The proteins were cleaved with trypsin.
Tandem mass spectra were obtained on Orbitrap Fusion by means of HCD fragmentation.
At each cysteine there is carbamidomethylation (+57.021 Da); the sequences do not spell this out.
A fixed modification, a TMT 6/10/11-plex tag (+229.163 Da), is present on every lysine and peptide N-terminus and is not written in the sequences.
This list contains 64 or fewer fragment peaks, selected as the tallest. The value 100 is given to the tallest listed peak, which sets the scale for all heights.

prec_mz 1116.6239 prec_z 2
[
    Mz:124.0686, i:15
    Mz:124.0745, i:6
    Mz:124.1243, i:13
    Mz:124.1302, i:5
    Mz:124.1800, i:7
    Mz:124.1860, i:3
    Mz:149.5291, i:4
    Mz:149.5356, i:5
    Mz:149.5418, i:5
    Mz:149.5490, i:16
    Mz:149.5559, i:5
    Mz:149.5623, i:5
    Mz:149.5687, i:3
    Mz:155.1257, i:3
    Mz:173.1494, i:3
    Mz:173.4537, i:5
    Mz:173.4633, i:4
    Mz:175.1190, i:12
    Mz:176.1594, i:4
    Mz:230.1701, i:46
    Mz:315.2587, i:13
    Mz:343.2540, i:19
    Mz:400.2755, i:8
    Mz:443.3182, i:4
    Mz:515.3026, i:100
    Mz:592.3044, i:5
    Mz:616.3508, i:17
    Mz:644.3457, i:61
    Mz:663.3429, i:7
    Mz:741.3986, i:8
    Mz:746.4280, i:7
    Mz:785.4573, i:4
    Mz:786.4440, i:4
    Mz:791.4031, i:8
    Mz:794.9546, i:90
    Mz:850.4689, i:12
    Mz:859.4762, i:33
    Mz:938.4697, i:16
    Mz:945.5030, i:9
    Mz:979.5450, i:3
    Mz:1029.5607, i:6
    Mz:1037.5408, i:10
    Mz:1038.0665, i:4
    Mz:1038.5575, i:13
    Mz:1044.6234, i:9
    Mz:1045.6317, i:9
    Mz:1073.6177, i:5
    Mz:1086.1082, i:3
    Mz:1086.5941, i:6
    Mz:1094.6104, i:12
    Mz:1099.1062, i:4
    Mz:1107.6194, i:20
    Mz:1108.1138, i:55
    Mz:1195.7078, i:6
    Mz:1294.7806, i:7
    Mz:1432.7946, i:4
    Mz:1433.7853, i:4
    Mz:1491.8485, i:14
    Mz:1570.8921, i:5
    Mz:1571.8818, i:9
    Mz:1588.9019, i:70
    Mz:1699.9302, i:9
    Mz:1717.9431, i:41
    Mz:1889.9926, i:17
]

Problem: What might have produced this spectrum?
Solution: IGDEPPKVFQASTQTR (99%)

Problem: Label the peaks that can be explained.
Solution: 175.1190 = y1 | 592.3044 = y5 | 663.3429 = y6 | 791.4031 = y7 | 938.4697 = y8 | 1037.5408 = y9 | 1491.8485 = y11 | 746.4280 = y11++ | 1588.9019 = y12 | 794.9546 = y12++ | 1717.9431 = y13 | 859.4762 = y13++ | 1889.9926 = y15 | 945.5030 = y15++ | 343.2540 = b1 | 400.2755 = b2 | 515.3026 = b3 | 644.3457 = b4 | 741.3986 = b5 | 1195.7078 = b7 | 1294.7806 = b8 | 785.4573 = b10++ | 1029.5607 = b15++ | 1570.8921 = y12-H2O | 1571.8818 = y12-NH3 | 786.4440 = y12-NH3++ | 1699.9302 = y13-H2O | 850.4689 = y13-H2O++ | 315.2587 = a1 | 616.3508 = a4 | 1107.6194 = precursor-H2O++ | 1108.1138 = precursor-NH3++ | 230.1701 = intact tag

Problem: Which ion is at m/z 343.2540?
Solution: The peak at m/z 343.2540 is b1: the first residue (I), charge 1+.

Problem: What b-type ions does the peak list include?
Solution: b1, b2, b3, b4, b5, b7, b8, b10 and b15.